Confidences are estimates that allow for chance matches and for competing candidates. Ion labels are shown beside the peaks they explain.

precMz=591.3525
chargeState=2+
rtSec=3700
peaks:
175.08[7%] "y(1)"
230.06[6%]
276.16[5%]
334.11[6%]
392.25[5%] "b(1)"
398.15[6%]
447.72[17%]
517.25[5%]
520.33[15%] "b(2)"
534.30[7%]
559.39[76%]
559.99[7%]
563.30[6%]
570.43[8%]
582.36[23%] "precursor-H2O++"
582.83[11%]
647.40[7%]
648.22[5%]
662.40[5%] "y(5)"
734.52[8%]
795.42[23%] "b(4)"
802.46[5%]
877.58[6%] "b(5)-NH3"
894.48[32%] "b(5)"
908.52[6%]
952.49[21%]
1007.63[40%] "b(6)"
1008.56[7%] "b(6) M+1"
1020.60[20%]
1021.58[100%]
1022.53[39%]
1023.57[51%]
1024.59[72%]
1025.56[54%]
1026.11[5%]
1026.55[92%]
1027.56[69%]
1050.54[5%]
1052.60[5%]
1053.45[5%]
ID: (+304.21)-SQFQVLR
ID confidence: 0.90
Not ruled out: none
Modified residues: a TMTpro tag on the N-terminus; Chemical formula: C47[13C]7H89N13[15N]2O14; Theoretical neutral mass: 1180.6889 Da; Mass error: +1.3 ppm; Intensity explained: 18%; Cleavages seen: 5 of 6; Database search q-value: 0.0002; Source protein: Chaperone protein DnaK (KY5_6294c, A0A291QIA0); Location: 222-228; Protein's organism: Streptomyces formicae

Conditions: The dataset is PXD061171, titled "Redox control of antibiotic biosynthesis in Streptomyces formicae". The sample was prepared from Streptomyces formicae. Sample conditions: material: whole-cell biomass; medium: SFM agar; time: 5 days growth. Digestion: trypsin. Spectra from Orbitrap Eclipse, fragmentation method CID. Low-resolution MS/MS; allow 0.5 m/z on fragment masses.